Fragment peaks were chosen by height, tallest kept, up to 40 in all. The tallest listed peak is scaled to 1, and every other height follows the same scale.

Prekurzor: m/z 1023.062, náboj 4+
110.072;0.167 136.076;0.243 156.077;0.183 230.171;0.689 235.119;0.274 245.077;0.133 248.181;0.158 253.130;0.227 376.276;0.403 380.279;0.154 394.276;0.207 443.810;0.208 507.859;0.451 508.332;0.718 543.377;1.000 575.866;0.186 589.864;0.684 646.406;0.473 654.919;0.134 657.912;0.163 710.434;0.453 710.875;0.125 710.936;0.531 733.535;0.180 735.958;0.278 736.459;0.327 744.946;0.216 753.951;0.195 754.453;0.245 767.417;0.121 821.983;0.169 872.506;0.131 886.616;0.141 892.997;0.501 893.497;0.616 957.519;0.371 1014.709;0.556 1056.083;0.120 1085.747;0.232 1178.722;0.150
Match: [TMT6plex]-SK[TMT6plex]IVEYLQSYDEITAM[Oxidation]TGDGVNDAPALK[TMT6plex]K[TMT6plex]
Estimated probability: 0.99
Modifications: a TMT 6/10/11-plex tag on the N-terminus, a TMT 6/10/11-plex tag on K2, oxidation on M16, a TMT 6/10/11-plex tag on K28 and a TMT 6/10/11-plex tag on K29; Chemical formula: C170[13C]16H302N38[15N]4O57S; Theoretical neutral mass: 4088.2163 Da; Intensity explained: 85%; Bond coverage: 17 of 28; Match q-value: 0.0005; Protein: Sarcoplasmic/endoplasmic reticulum calcium ATPase 1 (Atp2a1, Q8R429)
What each peak is:
| m/z | ion |
|---|---|
| 136.076 | immonium Y |
| 230.171 | tag ion |
| 245.077 | internal DE |
| 376.276 | y1 |
| 394.276 | b3(2+) |
| 443.810 | b4(2+) |
| 507.859 | y5(2+) |
| 508.332 | b5(2+) |
| 543.377 | y6(2+) |
| 589.864 | b6(2+) |
| 646.406 | b7(2+) |
| 657.912 | y8(2+) |
| 710.434 | b8(2+) |
| 710.936 | b8(2+)+i |
| 733.535 | y2 |
| 735.958 | y10(2+) |
| 736.459 | y10(2+)+i |
| 744.946 | b9-18(2+) |
| 753.951 | b9(2+) |
| 754.453 | b9(2+)+i |
| 821.983 | y12(2+) |
| 872.506 | y13(2+) |
| 886.616 | b4 |
| 892.997 | b11(2+) |
| 893.497 | b11(2+)+i |
| 957.519 | b12(2+) |
| 1014.709 | y5 |
| 1085.747 | y6 |
| 1178.722 | b6 |

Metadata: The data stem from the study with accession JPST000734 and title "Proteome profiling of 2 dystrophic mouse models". The sample was sourced from Mus musculus. Conditions of this sample: strain: C57BL/6 background; material: tibialis anterior muscle; health: mixed: healthy and Duchenne muscular dystrophy models; multiplexed genotypes: wild type, mdx, mdx52 (3 mice each); fraction: IEF fraction 49. For digestion, trypsin was used. Which instrument and fragmentation? Q Exactive and HCD.